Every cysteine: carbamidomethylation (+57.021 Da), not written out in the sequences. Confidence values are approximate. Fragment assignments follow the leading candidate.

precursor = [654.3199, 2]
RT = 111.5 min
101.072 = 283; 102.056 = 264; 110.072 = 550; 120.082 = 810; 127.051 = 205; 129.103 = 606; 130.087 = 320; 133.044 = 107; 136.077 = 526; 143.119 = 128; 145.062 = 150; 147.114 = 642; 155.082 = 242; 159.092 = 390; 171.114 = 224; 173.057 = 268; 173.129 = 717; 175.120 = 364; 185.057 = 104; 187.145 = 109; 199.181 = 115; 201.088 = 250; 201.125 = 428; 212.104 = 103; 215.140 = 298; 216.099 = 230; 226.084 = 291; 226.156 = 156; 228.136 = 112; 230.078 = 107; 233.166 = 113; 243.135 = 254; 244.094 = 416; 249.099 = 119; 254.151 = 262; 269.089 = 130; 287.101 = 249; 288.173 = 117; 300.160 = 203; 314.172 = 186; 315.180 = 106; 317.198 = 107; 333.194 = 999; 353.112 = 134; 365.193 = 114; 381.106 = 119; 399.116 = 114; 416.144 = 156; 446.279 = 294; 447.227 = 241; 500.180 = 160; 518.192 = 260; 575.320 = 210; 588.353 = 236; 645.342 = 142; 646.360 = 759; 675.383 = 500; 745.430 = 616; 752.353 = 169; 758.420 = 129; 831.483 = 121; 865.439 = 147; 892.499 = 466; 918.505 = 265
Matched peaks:
- y(1) +K, 147.114
- y(2) +W, 333.194
- y(3) +I, 446.279
- y(4) +E, 575.320
- y(5) +A, 646.360
- y(6) +V, 745.430
- y(7) +F, 892.499
- b(2) +GD, 173.057
- b(3) +N, 287.101
- b(4) +E, 416.144
- y(1)-H2O, 129.103
- y(1)-NH3, 130.087
- b(3)-H2O, 269.089
- b(4)-NH3, 399.116
- a(2), 145.062
- int(VAE), 300.160
- int(AEI), 314.172
- int(EFVA), 447.227
- Imm-E, 102.056
- Imm-F, 120.082
- Imm-W, 159.092
Match: GDNEFVAEIWK
How sure: 0.99
Modified residues: none | Formula: C60H86N14O19 | Monoisotopic mass: 1306.6194 Da | Protein match: Probable NADPH dehydrogenase (CAALFM_C601420CA, Q5A4J9) | Taxon: Candida albicans | Precursor neutral mass: 1306.625 Da | Order taken from the database: G1-D2

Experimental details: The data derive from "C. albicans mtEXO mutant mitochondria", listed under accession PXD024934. The biological material was derived from Candida albicans. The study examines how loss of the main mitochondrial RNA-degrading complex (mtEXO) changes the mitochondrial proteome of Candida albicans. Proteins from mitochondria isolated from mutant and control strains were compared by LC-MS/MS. Sample details: material: isolated mitochondria; extract: FASP trypsin digest. Protease for the digest: trypsin. Mass spectrometer: LTQ Orbitrap Elite. Fragmentation method: HCD.